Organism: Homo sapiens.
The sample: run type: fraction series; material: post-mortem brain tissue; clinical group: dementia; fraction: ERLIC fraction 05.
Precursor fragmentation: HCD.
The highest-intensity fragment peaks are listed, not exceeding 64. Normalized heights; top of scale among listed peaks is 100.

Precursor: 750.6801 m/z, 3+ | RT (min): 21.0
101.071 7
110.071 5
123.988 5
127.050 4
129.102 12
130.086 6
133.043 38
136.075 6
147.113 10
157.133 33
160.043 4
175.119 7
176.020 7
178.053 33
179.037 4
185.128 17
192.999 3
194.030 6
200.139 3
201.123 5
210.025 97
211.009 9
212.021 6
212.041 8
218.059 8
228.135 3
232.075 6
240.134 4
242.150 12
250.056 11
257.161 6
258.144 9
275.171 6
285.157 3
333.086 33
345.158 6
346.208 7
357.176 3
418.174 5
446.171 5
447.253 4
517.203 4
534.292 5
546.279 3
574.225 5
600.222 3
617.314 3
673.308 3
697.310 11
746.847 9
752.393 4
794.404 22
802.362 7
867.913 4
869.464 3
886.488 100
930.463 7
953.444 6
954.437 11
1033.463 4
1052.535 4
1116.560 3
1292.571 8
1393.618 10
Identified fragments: imm Q at 101.07; imm H at 110.07; y_1-H2O at 129.10; y_1-NH3 at 130.09; imm C(cam) at 133.04; imm Y at 136.08; y_1 at 147.11; a_2 at 157.13; b_2 at 185.13; y_2-H2O at 257.16; y_2-NH3 at 258.14; y_2 at 275.17; C[Carbamidomethyl]GD internal at 333.09; b_3 at 345.16; y_3 at 346.21; DLQ internal at 357.18; C[Carbamidomethyl]GDL internal at 446.17; y_4 at 447.25; b_5 at 517.20; y_5 at 534.29; y_13++ at 697.31; y_14++ at 746.85; y_7 at 794.40; y_15-NH3++ at 802.36; y_18++ at 953.44; y_8 at 954.44; y_19++ at 1033.46; y_12 at 1292.57; y_13 at 1393.62
Sequence: LAC[Carbamidomethyl]GDLQVTGSGHC[Carbamidomethyl]PYSTAQK - confident, 99%
PTMs: carbamidomethylation on C3 and carbamidomethylation on C14
Elemental formula: C93H148N28O33S2
Monoisotopic mass: 2249.0205 Da
Intensity explained: 44%
Bond coverage: 13 of 20
From protein: Dihydropyrimidinase-related protein 1 (CRMP1, Q14194)
Location: 321-341
Precursor neutral mass: 2249.018 Da
Order not shown by the fragments: L1-A2, G4-D5, L6-Q7, G10-H13, P15-Y16